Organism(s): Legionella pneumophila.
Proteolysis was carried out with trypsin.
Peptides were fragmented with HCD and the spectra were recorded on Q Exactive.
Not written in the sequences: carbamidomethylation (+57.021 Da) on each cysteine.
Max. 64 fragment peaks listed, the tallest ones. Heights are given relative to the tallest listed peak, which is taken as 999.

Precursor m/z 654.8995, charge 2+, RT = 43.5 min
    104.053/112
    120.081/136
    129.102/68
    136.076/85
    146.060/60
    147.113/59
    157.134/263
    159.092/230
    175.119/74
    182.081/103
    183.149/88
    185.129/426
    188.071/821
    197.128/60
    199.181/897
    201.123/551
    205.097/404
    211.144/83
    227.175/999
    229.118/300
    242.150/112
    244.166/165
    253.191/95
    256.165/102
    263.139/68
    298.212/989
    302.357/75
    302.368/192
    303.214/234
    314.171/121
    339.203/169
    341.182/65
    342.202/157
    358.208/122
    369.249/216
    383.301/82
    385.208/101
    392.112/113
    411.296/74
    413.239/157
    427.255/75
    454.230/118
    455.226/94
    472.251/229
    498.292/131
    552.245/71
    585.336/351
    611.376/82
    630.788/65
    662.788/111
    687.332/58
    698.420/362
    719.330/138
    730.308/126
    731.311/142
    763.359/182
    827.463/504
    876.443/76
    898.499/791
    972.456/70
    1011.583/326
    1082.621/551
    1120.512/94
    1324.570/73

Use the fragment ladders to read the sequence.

The 2+ precursor at m/z 654.8995 corresponds to a neutral mass of 1307.784 Da.

Start at 19.018 (water plus a proton) and follow the y series from the C-terminus:
y1 147.113: +128.095 = K
y2 244.166: +97.053 = P
y3 358.208: +114.042 = N
y4 472.251: +114.043 = N
y5 585.336: +113.085 = L/I
y6 698.420: +113.084 = L/I
y7 827.463: +129.043 = E
y8 898.499: +71.036 = A
y9 1011.583: +113.084 = L/I
y10 1082.621: +71.038 = A
Final y -> MH+: 226.17 = maybe L/I + L/I

For the b series, read from the N-terminus and start from a proton (1.007):
b2 227.175: +226.168 = maybe L/I + L/I
b3 298.212: +71.037 = A
b4 411.296: +113.084 = L/I
b6 611.376: +200.080 = possibly A + E

Putting the steps together: (226.168 Da)ALAELLNNPK. This is not a full sequence. L = Leu or Ile.

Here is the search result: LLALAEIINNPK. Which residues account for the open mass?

226.168 = LL (calculated 226.168)
Its calculated mass is 1307.781 Da, and the precursor gives 1307.784.

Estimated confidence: firm
Peak assignments:
- 129.102: y1-H2O
- 147.113: y1
- 157.134: internal LA-CO
- 185.129: internal LA
- 199.181: a2
- 227.175: b2
- 244.166: y2
- 256.165: internal ALA
- 298.212: b3
- 314.171: internal LAE
- 341.182: y3-NH3
- 358.208: y3
- 369.249: internal LALA
- 383.301: a4
- 385.208: internal ALAE
- 411.296: b4
- 427.255: internal LAEI
- 455.226: y4-NH3
- 472.251: y4
- 585.336: y5
- 611.376: b6
- 698.420: y6
- 827.463: y7
- 898.499: y8
- 1011.583: y9
- 1082.621: y10